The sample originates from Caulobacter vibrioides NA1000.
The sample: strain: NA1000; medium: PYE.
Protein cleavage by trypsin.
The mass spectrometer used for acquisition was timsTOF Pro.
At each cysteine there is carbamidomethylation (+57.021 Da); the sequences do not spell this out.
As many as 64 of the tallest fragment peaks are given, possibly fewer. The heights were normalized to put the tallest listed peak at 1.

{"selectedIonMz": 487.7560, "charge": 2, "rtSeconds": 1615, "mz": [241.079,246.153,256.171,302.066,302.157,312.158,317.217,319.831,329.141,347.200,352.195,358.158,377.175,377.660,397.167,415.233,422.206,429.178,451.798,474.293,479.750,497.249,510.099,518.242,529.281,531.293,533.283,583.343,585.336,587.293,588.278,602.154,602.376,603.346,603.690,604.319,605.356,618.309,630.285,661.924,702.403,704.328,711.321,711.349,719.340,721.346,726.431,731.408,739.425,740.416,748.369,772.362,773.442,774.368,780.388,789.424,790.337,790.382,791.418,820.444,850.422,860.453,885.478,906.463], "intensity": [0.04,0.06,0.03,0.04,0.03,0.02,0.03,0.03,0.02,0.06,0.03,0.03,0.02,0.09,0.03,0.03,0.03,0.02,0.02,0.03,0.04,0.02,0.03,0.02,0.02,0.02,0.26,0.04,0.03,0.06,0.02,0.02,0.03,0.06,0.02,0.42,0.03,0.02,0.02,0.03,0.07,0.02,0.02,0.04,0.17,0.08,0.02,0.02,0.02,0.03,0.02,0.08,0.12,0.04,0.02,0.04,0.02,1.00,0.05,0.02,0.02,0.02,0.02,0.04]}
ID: AIADAWTAR [confident, 99%]
Theoretical neutral mass: 973.4981 Da
Backbone bonds with an ion: 6 of 8
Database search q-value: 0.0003
Neutral mass: 973.497 Da
Annotated peaks: {"y2": 246.153, "y3": 347.200, "y4": 533.283, "y5": 604.319, "y6": 719.340, "y7": 790.382, "y5-NH3": 587.293, "y7-H2O": 772.362, "b7-H2O": 711.349}